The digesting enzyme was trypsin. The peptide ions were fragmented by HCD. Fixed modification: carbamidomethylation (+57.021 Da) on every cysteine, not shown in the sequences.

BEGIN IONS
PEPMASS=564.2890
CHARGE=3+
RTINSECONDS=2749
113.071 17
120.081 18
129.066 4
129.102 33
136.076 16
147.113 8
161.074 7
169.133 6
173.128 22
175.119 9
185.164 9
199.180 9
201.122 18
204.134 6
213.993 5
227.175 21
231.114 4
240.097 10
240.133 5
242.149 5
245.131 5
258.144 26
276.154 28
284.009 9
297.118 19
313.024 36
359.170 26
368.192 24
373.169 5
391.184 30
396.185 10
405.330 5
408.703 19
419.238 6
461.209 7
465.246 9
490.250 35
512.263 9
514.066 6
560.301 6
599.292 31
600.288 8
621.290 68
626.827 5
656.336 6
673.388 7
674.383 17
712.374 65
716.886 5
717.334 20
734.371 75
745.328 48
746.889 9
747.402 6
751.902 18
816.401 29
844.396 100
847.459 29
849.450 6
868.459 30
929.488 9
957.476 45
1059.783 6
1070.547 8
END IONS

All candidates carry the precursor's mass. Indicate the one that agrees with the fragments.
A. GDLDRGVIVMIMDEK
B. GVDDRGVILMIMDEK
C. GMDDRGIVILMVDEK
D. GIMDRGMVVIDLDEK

C, namely GMDDRGIVILMVDEK. b and y ions with a match: 3 for A, 3 for B, 13 for C and 3 for D.

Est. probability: 99%
Peak labels: 129.102: y(1)-H2O, 147.113: y(1), 161.074: a(2), 199.180: internal IL-CO, 227.175: internal IL, 231.114: internal MV, 245.131: internal LM, 258.144: y(2)-H2O, 276.154: y(2), 373.169: b(7)^2+, 391.184: y(3), 465.246: y(8)-NH3^2+, 490.250: y(4), 621.290: y(5), 717.334: a(7), 734.371: y(6), 745.328: b(7), 751.902: y(13)^2+, 816.401: a(8), 844.396: b(8), 847.459: y(7), 929.488: y(8)-NH3, 957.476: b(9), 1070.547: b(10)